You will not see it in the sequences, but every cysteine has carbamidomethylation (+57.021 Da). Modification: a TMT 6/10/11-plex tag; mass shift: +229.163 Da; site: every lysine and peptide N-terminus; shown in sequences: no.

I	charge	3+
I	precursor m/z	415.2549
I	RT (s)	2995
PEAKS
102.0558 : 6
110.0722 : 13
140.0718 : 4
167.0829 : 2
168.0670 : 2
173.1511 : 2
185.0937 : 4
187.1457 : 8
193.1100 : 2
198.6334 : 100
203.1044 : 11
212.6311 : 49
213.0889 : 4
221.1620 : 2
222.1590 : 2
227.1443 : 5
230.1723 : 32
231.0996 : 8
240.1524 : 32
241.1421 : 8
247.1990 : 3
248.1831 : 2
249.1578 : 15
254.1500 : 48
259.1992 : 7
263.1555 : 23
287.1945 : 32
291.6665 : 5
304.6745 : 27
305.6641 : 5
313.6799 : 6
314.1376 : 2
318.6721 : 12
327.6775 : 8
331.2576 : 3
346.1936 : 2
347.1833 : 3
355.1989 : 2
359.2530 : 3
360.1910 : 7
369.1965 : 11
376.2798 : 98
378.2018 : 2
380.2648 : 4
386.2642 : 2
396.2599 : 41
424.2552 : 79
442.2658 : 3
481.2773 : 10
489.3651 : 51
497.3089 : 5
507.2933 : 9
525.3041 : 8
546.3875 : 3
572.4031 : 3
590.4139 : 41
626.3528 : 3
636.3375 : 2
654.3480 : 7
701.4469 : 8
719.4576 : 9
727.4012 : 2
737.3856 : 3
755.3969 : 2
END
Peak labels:
102.0558	imm. E
110.0722	imm. H
203.1044	internal TE-CO
212.6311	b2++
213.0889	internal TE-H2O
230.1723	tag ion
231.0996	internal TE
254.1500	b3-H2O++
259.1992	a1
263.1555	b3++
287.1945	b1
318.6721	b4-H2O++
327.6775	b4++
359.2530	y1-NH3
369.1965	b5-H2O++
376.2798	y1
378.2018	b5++
396.2599	a2
424.2552	b2
489.3651	y2
497.3089	a3
507.2933	b3-H2O
525.3041	b3
572.4031	y3-H2O
590.4139	y3
626.3528	a4
636.3375	b4-H2O
654.3480	b4
701.4469	y4-H2O
719.4576	y4
727.4012	a5
737.3856	b5-H2O
755.3969	b5
Top hit: GHTETLK
Estimated probability: 99%
Modifications: only the fixed ones
Mass error: +7.3 ppm
Organism: Desulfitobacterium hafniense

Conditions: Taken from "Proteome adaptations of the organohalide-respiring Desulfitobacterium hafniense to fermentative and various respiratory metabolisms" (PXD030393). Taxonomy: Desulfitobacterium hafniense DCB-2. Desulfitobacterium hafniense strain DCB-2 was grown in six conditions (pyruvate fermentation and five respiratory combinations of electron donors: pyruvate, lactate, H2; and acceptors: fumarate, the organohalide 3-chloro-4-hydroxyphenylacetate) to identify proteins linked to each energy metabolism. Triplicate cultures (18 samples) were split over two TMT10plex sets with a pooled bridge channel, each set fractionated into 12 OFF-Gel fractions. Recorded for this sample: strain: DCB-2; material: cells; extract: OFF-Gel peptide fraction; fraction: 09. enzyme=trypsin. Instrument used: Orbitrap Fusion Lumos. Fragmentation used: HCD.